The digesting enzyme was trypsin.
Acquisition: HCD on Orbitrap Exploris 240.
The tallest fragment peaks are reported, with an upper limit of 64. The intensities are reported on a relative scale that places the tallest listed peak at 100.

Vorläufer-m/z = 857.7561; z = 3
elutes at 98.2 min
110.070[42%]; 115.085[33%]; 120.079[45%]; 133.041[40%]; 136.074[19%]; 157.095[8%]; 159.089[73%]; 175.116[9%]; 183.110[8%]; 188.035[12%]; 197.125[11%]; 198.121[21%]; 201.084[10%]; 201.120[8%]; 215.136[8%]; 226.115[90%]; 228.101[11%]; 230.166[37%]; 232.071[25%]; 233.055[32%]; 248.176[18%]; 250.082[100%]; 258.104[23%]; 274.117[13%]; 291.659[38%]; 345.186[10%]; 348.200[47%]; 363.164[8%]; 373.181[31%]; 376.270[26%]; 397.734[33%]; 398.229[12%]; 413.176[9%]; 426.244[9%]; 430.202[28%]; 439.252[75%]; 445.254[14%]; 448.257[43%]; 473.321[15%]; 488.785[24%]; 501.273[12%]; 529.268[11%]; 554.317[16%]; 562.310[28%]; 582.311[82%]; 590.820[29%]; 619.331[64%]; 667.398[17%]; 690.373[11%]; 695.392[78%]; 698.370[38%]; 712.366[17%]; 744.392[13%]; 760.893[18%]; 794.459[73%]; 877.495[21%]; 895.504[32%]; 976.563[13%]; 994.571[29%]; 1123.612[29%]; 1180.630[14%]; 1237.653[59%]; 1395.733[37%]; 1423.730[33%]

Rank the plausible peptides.
[TMT6plex]-TNHLVTVEGGWPQFGVGAEIC[Carbamidomethyl]A
ID confidence: 0.99
Alternative assignments: none found

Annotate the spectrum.
110.07 [H immonium], 120.08 [F immonium], 133.04 [C(cam) immonium], 157.10 [internal-GV], 159.09 [W immonium], 183.11 [internal-VT-H2O], 198.12 [internal-PQ-CO], 201.08 [internal-AE], 201.12 [internal-VT], 226.12 [internal-PQ], 230.17 [cleaved tag], 232.07 [y_2-H2O], 250.08 [y_2], 258.10 [internal-GAE], 274.12 [internal-IC[Carbamidomethyl]], 291.66 [b_3^2], 348.20 [b_4^2], 363.16 [y_3], 373.18 [internal-PQF], 397.73 [b_5^2], 430.20 [internal-PQFG], 439.25 [b_6-H2O^2], 445.25 [b_2], 448.26 [b_6^2], 488.79 [b_7-H2O^2], 529.27 [internal-PQFGV], 554.32 [a_3], 562.31 [b_8^2], 582.31 [b_3], 590.82 [b_9^2], 619.33 [b_10^2], 667.40 [a_4], 695.39 [b_4], 712.37 [b_11^2], 760.89 [b_12^2], 794.46 [b_5], 877.50 [b_6-H2O], 895.50 [b_6], 976.56 [b_7-H2O], 994.57 [b_7], 1123.61 [b_8], 1180.63 [b_9], 1237.65 [b_10], 1395.73 [a_11], 1423.73 [b_11]

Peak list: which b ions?
b2, b3, b4, b5, b6, b7, b8, b9, b10, b11 and b12.

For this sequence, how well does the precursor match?
The deviation from the calculated m/z of 857.7670 is -12.7 ppm.